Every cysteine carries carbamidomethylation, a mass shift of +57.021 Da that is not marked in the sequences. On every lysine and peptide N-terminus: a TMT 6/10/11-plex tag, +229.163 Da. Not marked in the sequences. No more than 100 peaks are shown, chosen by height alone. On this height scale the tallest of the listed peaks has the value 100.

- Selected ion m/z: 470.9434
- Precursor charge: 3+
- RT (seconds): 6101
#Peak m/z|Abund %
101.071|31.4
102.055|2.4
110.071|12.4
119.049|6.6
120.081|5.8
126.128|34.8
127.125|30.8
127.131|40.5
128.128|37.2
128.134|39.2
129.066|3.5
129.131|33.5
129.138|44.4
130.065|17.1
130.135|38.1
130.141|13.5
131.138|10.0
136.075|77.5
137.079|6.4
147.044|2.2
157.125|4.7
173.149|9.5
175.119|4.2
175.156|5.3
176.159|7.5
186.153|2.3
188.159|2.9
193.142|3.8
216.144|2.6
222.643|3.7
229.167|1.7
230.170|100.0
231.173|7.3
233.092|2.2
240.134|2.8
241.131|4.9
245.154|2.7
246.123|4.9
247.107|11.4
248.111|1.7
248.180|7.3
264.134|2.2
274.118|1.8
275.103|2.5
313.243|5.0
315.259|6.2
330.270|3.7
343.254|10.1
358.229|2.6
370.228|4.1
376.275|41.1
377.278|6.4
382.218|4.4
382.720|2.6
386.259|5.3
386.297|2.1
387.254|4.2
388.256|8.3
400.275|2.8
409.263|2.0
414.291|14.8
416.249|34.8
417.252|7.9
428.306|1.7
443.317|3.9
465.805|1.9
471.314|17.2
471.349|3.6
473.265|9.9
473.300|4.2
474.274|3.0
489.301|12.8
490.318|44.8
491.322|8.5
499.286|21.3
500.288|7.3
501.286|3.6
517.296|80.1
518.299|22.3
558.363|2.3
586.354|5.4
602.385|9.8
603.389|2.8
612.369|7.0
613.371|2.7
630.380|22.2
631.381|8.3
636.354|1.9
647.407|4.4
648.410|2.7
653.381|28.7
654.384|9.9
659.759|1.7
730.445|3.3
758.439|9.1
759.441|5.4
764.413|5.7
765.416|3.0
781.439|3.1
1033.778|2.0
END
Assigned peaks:
- 376.275: y(1)
- 490.318: y(2)
- 653.381: y(3)
- 781.439: y(4)
- 416.249: b(1)
- 517.296: b(2)
- 630.380: b(3)
- 758.439: b(4)
- 636.354: y(3)-NH3
- 764.413: y(4)-NH3
- 499.286: b(2)-H2O
- 612.369: b(3)-H2O
- 388.256: a(1)
- 489.301: a(2)
- 602.385: a(3)
- 730.445: a(4)
- 101.071: imm Q
- 136.075: imm Y
- 230.170: cleaved tag
- 126.128: tag reporter
- 127.125: tag reporter
- 127.131: tag reporter
- 128.128: tag reporter
- 128.134: tag reporter
- 129.131: tag reporter
- 129.138: tag reporter
- 130.135: tag reporter
- 130.141: tag reporter
- 131.138: tag reporter
- 137.079: imm Y M+1
- 231.173: cleaved tag M+1
- 377.278: y(1) M+1
- 417.252: b(1) M+1
- 491.322: y(2) M+1
- 500.288: b(2)-H2O M+1
- 518.299: b(2) M+1
- 603.389: a(3) M+1
- 613.371: b(3)-H2O M+1
- 631.381: b(3) M+1
- 654.384: y(3) M+1
- 759.441: b(4) M+1
- 765.416: y(4)-NH3 M+1
Sequence: WTIQYNK
Confidence: 0.99
Other possibilities: -
Calculated monoisotopic mass: 1409.8073 Da; Error: +0.8 ppm; Backbone bonds with an ion: 6 of 6; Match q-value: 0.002; Protein: C-1-tetrahydrofolate synthase, cytoplasmic (Mthfd1, Q922D8); Residues: 303-309; Taxon: Mus musculus; Order not fixed by the main ion series: none

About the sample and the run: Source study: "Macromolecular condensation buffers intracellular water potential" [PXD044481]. In terms of species, the sample is from Mus musculus. Sample conditions: material: primary lung fibroblasts; tmt channels: control, hypoosmotic, hyperosmotic, low temperature, high temperature (duplicates) mixed in one run. Protease: trypsin. These are HCD spectra acquired on Q Exactive.